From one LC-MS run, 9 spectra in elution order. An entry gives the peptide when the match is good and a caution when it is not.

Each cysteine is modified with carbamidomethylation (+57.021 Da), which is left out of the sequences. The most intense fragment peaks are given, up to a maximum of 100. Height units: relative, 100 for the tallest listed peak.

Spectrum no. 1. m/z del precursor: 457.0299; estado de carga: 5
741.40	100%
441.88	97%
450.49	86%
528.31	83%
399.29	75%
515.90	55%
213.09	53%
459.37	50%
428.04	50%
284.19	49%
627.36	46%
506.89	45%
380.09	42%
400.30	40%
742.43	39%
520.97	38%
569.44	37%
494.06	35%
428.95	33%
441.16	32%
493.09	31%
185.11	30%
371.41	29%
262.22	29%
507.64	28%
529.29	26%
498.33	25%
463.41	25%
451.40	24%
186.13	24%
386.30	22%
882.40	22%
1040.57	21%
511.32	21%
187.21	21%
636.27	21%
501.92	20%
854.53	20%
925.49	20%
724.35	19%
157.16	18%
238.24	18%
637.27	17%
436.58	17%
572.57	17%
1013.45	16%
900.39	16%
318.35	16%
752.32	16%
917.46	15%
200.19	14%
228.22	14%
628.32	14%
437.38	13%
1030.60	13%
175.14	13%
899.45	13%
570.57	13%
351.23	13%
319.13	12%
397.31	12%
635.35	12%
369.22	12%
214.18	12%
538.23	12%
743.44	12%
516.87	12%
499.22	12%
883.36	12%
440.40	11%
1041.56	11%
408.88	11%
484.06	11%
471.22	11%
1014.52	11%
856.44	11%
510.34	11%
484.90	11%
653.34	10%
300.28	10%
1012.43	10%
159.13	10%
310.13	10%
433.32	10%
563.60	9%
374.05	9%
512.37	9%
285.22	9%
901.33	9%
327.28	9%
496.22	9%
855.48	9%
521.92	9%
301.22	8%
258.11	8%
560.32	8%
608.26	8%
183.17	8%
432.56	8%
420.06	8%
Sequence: QSYHHYTLLPDALNVEHSR with an M+1 precursor (99%)
Chemical formula: C101H150N30O31
Bonds covered: 13 of 18
Protein: Nebulin (NEB, P20929)
Species: Homo sapiens
Neutral mass: 2280.113 Da (M+1 peak)
Fragment assignments:
- y1-H2O, 157.16
- y1, 175.14
- y2, 262.22
- b5²⁺, 327.28
- a3, 351.23
- y10³⁺, 380.09
- y3, 399.29
- b7²⁺, 459.37
- b8²⁺, 515.90
- y9²⁺, 520.97
- y4, 528.31
- y4+i, 529.29
- y10²⁺, 569.44
- b9²⁺, 572.57
- y5, 627.36
- y5+i, 628.32
- b5-H2O, 635.35
- b5-NH3, 636.27
- b5, 653.34
- y6, 741.40
- y6+i, 742.43
- y7, 854.53
- y7+i, 855.48
- b7-H2O, 899.45
- b7-NH3, 900.39
- b7-NH3+i, 901.33
- b7, 917.46
- y8, 925.49
- b8-NH3, 1013.45
- b8-NH3+i, 1014.52
- b8, 1030.60
- y9, 1040.57
- y9+i, 1041.56

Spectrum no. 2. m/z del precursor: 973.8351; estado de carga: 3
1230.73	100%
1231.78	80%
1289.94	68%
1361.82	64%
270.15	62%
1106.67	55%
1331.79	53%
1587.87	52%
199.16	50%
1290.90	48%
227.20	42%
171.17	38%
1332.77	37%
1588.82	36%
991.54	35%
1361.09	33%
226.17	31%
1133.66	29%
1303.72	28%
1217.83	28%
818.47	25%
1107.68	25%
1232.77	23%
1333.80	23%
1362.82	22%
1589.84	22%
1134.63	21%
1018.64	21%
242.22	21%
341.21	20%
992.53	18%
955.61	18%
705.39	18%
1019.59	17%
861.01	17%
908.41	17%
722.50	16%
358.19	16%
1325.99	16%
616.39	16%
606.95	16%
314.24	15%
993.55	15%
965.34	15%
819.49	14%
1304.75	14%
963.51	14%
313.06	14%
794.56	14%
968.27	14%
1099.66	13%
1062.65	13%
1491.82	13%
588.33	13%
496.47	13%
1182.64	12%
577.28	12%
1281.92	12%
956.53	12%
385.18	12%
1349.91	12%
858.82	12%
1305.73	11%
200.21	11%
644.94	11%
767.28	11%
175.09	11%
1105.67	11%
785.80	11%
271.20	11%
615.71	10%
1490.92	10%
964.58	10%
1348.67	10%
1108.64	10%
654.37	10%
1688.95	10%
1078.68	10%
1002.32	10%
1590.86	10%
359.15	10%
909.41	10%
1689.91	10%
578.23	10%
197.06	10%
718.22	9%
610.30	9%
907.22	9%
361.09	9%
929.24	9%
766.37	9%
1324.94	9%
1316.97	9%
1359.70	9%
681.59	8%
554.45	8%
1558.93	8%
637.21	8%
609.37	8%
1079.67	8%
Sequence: VVAAPQRPGTEPQPEMPDTVLQSETLK with an M+1 precursor (45%) / VVAAPQRPGTEPQ[+0.9840]PEMPDTVLQSETLK (25%) / VVAAPQRPGTEPQPEMPDTVLQ[+0.9840]SETLK (10%)
Protein: Mitochondrial proton/calcium exchanger protein (LETM1, O95202)
Species: Homo sapiens
Neutral mass: 2918.483 Da (M+1 peak)
Fragment assignments for the first candidate:
- a2, 171.17
- b2, 199.16
- a3 or y2-H2O, 242.22
- b3, 270.15
- b4, 341.21
- y5, 577.28
- y12²⁺, 681.59
- y6, 705.39
- b7, 722.50
- y14²⁺, 794.56
- y7, 818.47
- y15²⁺, 858.82
- y16²⁺, 907.22
- y9, 1018.64
- y9+i, 1019.59
- a11, 1078.68
- b11, 1106.67
- y10, 1133.66
- y10+i, 1134.63
- y11, 1230.73
- y11+i, 1231.78
- y23²⁺, 1289.94
- b13, 1331.79
- b13+i, 1332.77
- y25²⁺, 1361.09
- y12, 1361.82
- y12+i, 1362.82
- y13, 1490.92
- y14, 1587.87
- y14+i, 1588.82
- b16, 1688.95
- b16+i, 1689.91

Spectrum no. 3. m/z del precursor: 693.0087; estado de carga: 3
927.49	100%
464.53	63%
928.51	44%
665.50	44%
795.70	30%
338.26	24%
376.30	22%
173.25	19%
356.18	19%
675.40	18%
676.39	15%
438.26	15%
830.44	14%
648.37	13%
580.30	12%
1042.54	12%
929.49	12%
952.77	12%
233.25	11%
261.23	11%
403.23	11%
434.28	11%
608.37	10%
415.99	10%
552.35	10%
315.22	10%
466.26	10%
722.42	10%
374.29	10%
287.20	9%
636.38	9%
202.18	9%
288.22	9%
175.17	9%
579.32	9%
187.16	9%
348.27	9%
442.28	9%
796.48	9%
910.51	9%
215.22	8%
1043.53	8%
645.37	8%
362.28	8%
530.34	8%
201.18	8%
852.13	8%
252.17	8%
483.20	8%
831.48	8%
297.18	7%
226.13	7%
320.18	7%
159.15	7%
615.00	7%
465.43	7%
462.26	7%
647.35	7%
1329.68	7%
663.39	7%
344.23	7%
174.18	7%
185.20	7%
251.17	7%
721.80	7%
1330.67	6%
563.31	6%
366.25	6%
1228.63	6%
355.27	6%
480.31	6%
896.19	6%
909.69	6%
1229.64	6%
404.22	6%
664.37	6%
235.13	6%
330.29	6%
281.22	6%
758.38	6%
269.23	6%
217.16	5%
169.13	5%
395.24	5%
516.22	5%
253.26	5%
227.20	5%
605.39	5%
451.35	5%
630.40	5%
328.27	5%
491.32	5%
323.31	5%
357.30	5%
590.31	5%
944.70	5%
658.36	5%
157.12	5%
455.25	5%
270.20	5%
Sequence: TANSIFLTWDPPKNDGGSR with an M+1 precursor (85%)
Chemical formula: C91H138N26O30
Bonds covered: 13 of 18
Protein: Titin (TTN, Q8WZ42)
Species: Homo sapiens
Neutral mass: 2076.004 Da (M+1 peak)
Fragment assignments:
- y1-H2O, 157.12
- immonium W, 159.15
- b2, 173.25
- y1, 175.17
- b3-H2O, 269.23
- b3, 287.20
- y10³⁺, 348.27
- b4-H2O, 356.18
- b4-H2O+i, 357.30
- b4, 374.29
- y4, 376.30
- y8²⁺, 415.99
- y9²⁺, 464.53
- y5, 491.32
- y6, 605.39
- b12-H2O²⁺, 663.39
- y12²⁺, 665.50
- y13²⁺, 721.80
- y14²⁺, 795.70
- y8, 830.44
- y15²⁺, 852.13
- y9-NH3, 910.51
- y9, 927.49
- y9+i, 928.51
- y17²⁺, 952.77
- y10, 1042.54
- y10+i, 1043.53
- y12, 1329.68
- y12+i, 1330.67

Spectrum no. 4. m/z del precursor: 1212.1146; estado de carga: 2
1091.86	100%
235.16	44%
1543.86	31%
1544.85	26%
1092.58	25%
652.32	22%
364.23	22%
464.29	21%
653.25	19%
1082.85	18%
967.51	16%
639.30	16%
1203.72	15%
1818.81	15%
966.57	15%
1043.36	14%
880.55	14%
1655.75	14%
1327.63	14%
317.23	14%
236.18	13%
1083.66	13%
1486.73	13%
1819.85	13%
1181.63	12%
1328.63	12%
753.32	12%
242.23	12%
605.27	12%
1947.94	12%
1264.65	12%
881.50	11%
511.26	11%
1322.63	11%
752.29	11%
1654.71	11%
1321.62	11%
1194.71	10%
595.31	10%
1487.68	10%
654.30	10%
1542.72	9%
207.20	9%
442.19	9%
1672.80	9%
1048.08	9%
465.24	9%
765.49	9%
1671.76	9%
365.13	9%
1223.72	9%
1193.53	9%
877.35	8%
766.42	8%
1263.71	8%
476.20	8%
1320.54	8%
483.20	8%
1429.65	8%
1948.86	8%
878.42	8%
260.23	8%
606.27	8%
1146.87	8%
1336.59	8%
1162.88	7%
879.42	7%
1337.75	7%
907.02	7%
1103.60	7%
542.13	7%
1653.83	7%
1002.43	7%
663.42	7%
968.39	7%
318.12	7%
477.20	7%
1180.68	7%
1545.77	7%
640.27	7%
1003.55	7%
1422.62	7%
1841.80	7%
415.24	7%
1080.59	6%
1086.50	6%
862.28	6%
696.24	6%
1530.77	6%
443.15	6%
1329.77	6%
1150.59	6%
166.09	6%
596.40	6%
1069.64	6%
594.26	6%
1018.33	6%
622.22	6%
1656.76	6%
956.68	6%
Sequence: LQPHEFQGGTFTISN[+0.9840]LGMFGIK (35%)
Neutral mass: 2422.215 Da
Fragment assignments:
- b2 or y2-H2O, 242.23
- y2, 260.23
- y3, 317.23
- y4, 464.29
- y4+i, 465.24
- b4, 476.20
- y5, 595.31
- b5, 605.27
- y6, 652.32
- b6, 752.29
- y7, 765.49
- y8 or b7, 880.55
- a9, 966.57
- y9, 967.51
- y9+i, 968.39
- y19²⁺, 1043.36
- y10, 1080.59
- y20²⁺, 1091.86
- y11, 1181.63
- y13, 1429.65
- y14, 1486.73
- y14+i, 1487.68
- y15, 1543.86
- y15+i, 1544.85
- y16-H2O, 1653.83
- y16, 1671.76
- y16+i, 1672.80
- y17, 1818.81
- y17+i, 1819.85
- y18, 1947.94
- y18+i, 1948.86

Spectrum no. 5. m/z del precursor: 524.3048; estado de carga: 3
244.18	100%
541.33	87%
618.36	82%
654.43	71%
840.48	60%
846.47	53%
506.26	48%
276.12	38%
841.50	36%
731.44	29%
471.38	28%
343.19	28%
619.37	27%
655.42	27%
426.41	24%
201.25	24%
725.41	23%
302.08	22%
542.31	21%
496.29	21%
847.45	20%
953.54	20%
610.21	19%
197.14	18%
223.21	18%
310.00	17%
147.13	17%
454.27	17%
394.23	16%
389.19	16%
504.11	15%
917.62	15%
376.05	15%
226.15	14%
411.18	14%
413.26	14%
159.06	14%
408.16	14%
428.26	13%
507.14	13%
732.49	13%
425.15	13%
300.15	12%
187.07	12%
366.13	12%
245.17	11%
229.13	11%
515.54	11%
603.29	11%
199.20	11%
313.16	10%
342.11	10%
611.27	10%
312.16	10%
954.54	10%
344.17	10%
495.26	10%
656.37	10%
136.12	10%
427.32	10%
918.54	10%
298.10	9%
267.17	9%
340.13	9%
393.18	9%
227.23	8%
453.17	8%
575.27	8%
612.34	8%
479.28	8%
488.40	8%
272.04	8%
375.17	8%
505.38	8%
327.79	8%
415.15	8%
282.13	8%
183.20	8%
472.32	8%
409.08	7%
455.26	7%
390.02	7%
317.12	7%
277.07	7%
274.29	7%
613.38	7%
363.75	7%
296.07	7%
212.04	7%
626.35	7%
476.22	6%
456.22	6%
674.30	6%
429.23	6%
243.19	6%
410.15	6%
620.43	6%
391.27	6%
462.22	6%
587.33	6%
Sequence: SPER[+0.9840]FLQLGAKVPK (85%)
Chemical formula: C72H119N19O20
Bonds covered: 6 of 13
Protein: Mitochondrial inner membrane m-AAA protease component paraplegin (SPG7, Q9UQ90)
Species: Homo sapiens
Neutral mass: 1569.893 Da
Fragment assignments:
- y1, 147.13
- y2-H2O, 226.15
- y2, 244.18
- b3-H2O, 296.07
- y3, 343.19
- y4-NH3 or b4-NH3, 454.27
- y4 or b4, 471.38
- b9-H2O²⁺, 506.26
- b9²⁺, 515.54
- b5, 618.36
- b5+i, 619.37
- b6, 731.44
- b6+i, 732.49
- y8, 840.48
- y8+i, 841.50
- y9, 953.54
- y9+i, 954.54

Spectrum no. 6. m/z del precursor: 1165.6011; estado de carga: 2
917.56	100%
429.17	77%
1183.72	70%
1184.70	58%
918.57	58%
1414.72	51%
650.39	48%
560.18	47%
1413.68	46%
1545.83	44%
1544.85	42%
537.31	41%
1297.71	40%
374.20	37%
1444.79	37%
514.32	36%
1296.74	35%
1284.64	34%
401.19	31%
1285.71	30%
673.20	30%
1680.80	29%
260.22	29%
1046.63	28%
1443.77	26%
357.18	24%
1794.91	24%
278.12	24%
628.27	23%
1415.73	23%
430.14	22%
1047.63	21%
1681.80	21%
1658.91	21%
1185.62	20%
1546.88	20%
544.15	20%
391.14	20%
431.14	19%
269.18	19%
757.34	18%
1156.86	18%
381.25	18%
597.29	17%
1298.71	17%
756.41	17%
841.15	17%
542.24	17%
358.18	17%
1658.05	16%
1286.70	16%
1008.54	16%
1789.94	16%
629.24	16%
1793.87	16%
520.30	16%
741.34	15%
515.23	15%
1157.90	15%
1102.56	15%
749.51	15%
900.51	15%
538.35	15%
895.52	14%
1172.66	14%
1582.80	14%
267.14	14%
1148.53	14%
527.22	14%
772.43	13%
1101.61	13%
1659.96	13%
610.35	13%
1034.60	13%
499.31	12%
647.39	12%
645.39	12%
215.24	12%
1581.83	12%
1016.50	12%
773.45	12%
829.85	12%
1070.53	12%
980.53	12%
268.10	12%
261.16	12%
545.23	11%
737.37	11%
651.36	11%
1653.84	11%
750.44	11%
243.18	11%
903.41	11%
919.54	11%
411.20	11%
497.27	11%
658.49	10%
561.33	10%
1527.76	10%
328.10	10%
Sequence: unknown
Neutral mass: 2329.188 Da

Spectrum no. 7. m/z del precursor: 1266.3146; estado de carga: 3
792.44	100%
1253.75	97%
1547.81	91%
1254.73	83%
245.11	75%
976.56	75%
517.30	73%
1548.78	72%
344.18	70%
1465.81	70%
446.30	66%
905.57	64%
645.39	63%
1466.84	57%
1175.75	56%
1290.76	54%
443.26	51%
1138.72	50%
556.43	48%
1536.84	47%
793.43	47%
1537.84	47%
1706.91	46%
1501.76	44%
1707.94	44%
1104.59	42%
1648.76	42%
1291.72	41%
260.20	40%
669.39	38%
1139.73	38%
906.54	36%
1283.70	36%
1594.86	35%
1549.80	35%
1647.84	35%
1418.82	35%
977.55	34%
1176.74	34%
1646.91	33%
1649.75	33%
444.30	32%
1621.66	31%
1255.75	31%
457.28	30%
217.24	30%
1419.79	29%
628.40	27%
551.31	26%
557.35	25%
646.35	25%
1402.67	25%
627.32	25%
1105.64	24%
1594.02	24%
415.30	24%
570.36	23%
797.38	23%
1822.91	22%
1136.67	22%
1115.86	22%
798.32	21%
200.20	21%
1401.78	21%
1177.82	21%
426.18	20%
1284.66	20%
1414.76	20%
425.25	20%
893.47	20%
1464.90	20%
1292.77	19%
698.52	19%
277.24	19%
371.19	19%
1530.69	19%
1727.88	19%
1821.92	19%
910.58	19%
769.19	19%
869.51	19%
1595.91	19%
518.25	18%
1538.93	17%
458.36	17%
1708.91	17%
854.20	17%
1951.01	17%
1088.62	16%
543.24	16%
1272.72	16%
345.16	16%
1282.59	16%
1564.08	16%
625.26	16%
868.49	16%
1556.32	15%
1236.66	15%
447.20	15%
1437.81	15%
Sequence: MLVVLLQANRDPDAGIDEAQVEQDAQALFQAGELK with an M+1 precursor (80%)
Neutral mass: 3795.922 Da (M+1 peak)
Fragment assignments:
- a2, 217.24
- b2, 245.11
- y2, 260.20
- b3, 344.18
- y3-H2O, 371.19
- a4, 415.30
- b4-H2O, 425.25
- b4, 443.26
- y4, 446.30
- y4+i, 447.20
- y5, 517.30
- y5+i, 518.25
- b5, 556.43
- b11²⁺ or y6-H2O, 627.32
- y6-NH3, 628.40
- y6, 645.39
- y6+i, 646.35
- b6, 669.39
- b14²⁺, 769.19
- y7, 792.44
- y7+i, 793.43
- b15²⁺ or b7, 797.38
- b16²⁺, 854.20
- b8, 868.49
- y8, 905.57
- y8+i, 906.54
- y9, 976.56
- y9+i, 977.55
- y10, 1104.59
- y10+i, 1105.64
- b10, 1138.72
- b10+i, 1139.73
- y11, 1175.75
- y11+i, 1176.74
- b11-NH3, 1236.66
- b11 or b23²⁺, 1253.75
- y12, 1290.76
- y12+i, 1291.72
- y13-NH3 or b26-H2O²⁺, 1401.78
- y13, 1418.82
- y13+i, 1419.79
- y27²⁺, 1464.90
- b13, 1465.81
- b13+i, 1466.84
- y14-NH3, 1530.69
- b14, 1536.84
- b14+i, 1537.84
- y14, 1547.81
- y14+i, 1548.78
- y29²⁺, 1564.08
- y15, 1646.91
- y15+i, 1647.84
- b16, 1706.91
- b16+i, 1707.94
- b17, 1821.92
- b17+i, 1822.91
- b18, 1951.01

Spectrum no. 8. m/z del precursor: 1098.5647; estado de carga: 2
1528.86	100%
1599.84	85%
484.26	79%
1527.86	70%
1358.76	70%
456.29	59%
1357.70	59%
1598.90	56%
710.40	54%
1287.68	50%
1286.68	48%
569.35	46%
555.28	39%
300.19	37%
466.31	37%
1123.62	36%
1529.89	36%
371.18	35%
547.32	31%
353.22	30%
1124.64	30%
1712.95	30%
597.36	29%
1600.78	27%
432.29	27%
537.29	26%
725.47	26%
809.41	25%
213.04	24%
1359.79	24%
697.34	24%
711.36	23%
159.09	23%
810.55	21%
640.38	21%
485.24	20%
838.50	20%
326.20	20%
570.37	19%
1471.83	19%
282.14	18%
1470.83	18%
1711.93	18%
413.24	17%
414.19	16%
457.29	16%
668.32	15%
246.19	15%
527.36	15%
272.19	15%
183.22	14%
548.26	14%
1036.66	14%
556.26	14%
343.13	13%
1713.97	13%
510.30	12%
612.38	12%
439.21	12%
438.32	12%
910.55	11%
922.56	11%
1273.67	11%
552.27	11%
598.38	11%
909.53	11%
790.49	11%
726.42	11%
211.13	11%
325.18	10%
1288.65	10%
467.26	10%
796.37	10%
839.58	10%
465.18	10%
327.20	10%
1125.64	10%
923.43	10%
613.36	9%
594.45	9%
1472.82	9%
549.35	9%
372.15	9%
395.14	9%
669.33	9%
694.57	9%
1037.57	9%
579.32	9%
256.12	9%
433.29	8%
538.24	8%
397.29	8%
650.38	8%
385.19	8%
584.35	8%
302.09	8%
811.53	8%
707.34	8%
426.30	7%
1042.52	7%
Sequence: LPDSALAGLAYSN[+0.9840]LVYDWVK (50%) / LPDSALAGLAYSNLVYDWVK with an M+1 precursor (20%)
Neutral mass: 2195.115 Da
Fragment assignments for the first candidate:
- immonium W, 159.09
- a2, 183.22
- b2, 211.13
- y2, 246.19
- b3, 326.20
- a4, 385.19
- b4-H2O, 395.14
- b4, 413.24
- y3, 432.29
- y3+i, 433.29
- a5, 456.29
- b5-H2O, 466.31
- b5-H2O+i, 467.26
- b5, 484.26
- b5+i, 485.24
- y4, 547.32
- y4+i, 548.26
- a6, 569.35
- b6-H2O, 579.32
- b6, 597.36
- b6+i, 598.38
- a7, 640.38
- b7-H2O, 650.38
- b7, 668.32
- b7+i, 669.33
- a8, 697.34
- b8-H2O, 707.34
- y5, 710.40
- y5+i, 711.36
- b8, 725.47
- b8+i, 726.42
- y6, 809.41
- b9, 838.50
- b9+i, 839.58
- b10, 909.53
- y7, 922.56
- y8, 1037.57
- y19²⁺, 1042.52
- y9, 1124.64
- y9+i, 1125.64
- y10, 1287.68
- y10+i, 1288.65
- y11, 1358.76
- y11+i, 1359.79
- y12, 1471.83
- y12+i, 1472.82
- y13, 1528.86
- y13+i, 1529.89
- y14, 1599.84
- y14+i, 1600.78
- y15, 1712.95
- y15+i, 1713.97

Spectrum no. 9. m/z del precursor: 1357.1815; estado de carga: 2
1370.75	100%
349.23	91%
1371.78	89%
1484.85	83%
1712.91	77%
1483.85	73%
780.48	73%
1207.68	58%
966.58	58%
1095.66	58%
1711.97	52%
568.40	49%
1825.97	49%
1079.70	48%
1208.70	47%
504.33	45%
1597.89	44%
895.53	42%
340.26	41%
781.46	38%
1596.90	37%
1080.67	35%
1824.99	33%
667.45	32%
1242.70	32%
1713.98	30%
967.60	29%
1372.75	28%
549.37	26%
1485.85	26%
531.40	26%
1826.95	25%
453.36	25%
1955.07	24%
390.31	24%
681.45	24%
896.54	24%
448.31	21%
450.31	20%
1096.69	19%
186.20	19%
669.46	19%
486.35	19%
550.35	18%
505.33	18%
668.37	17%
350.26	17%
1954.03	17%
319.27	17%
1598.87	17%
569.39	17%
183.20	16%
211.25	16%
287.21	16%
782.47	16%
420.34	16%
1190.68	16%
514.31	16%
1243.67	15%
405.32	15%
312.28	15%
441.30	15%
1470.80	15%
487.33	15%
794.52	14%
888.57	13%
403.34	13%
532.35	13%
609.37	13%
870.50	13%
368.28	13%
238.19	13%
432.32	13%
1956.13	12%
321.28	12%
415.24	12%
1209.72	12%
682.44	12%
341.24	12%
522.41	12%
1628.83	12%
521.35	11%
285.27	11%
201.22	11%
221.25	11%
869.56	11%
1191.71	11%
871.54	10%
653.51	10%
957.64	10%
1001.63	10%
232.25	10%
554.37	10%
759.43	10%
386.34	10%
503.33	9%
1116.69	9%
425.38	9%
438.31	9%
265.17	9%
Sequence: YGQVTPLEIDILYQ[+0.9840]LADLYNASGR (60%) / YGQVTPLEIDILYQLADLYNASGR with an M+1 precursor (30%)
Protein: Electrogenic aspartate/glutamate antiporter SLC25A12, mitochondrial (SLC25A12, O75746)
Species: Homo sapiens
Neutral mass: 2712.348 Da
Fragment assignments for the first candidate:
- b2, 221.25
- y2, 232.25
- y3, 319.27
- a3, 321.28
- b3, 349.23
- b3+i, 350.26
- y4, 390.31
- a4, 420.34
- b4, 448.31
- y5-H2O, 486.35
- y5, 504.33
- y5+i, 505.33
- a5, 521.35
- b5-H2O, 531.40
- b5, 549.37
- y6, 667.45
- y6+i, 668.37
- b7, 759.43
- y7, 780.48
- y7+i, 781.46
- b8-H2O, 870.50
- b8, 888.57
- y8, 895.53
- y8+i, 896.54
- y9, 966.58
- y9+i, 967.60
- b9, 1001.63
- y10, 1079.70
- y10+i, 1080.67
- b10, 1116.69
- y11-H2O, 1190.68
- y11, 1208.70
- y11+i, 1209.72
- y12, 1371.78
- y12+i, 1372.75
- y13, 1484.85
- y13+i, 1485.85
- y14, 1597.89
- y14+i, 1598.87
- y15, 1712.91
- y15+i, 1713.98
- y16, 1825.97
- y16+i, 1826.95
- y17, 1955.07
- y17+i, 1956.13

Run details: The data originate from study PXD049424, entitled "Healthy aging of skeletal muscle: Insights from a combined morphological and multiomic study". The biological source of the sample is Homo sapiens. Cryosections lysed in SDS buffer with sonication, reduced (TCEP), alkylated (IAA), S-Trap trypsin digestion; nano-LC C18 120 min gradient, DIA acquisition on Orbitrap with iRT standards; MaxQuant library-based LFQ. Sample conditions: material: skeletal muscle biopsy; clinical group: healthy (no neuromuscular disorder); extract: whole tissue protein lysate, tryptic digest. Digestion protease: trypsin. Tandem mass spectra were obtained on Orbitrap Fusion Lumos by means of HCD fragmentation. Fragment masses are of low resolution, good to about 0.5 m/z.